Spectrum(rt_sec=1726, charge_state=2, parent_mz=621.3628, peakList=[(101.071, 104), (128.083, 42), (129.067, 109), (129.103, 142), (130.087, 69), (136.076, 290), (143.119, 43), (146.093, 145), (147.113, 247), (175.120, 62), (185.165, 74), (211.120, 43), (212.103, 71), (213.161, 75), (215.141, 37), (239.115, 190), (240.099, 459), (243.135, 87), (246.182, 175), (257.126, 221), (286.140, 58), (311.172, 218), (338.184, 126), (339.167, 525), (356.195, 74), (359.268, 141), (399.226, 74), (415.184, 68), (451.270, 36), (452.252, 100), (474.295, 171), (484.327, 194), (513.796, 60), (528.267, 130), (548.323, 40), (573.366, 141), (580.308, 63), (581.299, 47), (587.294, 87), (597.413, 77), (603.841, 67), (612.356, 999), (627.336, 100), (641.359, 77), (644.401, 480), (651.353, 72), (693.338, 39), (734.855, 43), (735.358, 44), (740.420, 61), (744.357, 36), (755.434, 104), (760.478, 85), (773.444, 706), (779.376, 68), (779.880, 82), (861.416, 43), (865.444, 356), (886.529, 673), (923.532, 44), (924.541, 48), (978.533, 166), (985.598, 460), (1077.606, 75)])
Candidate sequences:
1. QQVLEAVDIVK, very high
Modified residues: none
Molecular formula: C55H96N14O18
Theoretical neutral mass: 1240.7027 Da
Mass error: +6.7 ppm
Share of listed intensity explained: 76%
Bond coverage: 9 of 10
Neutral mass: 1240.711 Da
Order not fixed by the main ion series: none
Fragment ions: 101.071 is a1; 129.103 is y1-H2O; 130.087 is y1-NH3; 147.113 is y1; 185.165 is int(VL-CO); 213.161 is int(VL); 215.141 is int(LE-CO); 239.115 is b2-H2O; 240.099 is b2-NH3; 243.135 is int(LE); 246.182 is y2; 257.126 is b2; 286.140 is int(AVD); 338.184 is b3-H2O; 339.167 is b3-NH3; 356.195 is b3; 359.268 is y3; 399.226 is int(AVDI); 415.184 is int(EAVD); 451.270 is b4-H2O; 452.252 is b4-NH3; 474.295 is y4; 548.323 is y10-H2O^2+; 573.366 is y5; 580.308 is b5-H2O; 581.299 is b5-NH3; 612.356 is parent-H2O^2+; 644.401 is y6; 651.353 is b6-H2O; 755.434 is y7-H2O; 773.444 is y7; 865.444 is b8-H2O; 886.529 is y8; 978.533 is b9-H2O; 985.598 is y9; 1077.606 is b10-H2O

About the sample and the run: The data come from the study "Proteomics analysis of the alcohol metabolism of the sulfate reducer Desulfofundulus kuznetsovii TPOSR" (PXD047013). Species: Desulfofundulus sp. TPOSR. Sample details: strain: TPOSR (DSM 110707); genome: GCF_011393055.1; material: cells; treatment: lactate (20 mM) as electron donor; time: mid-exponential phase. Digestion of the proteins employed trypsin. Instrument used: Orbitrap Exploris 480. Fragmentation used: HCD.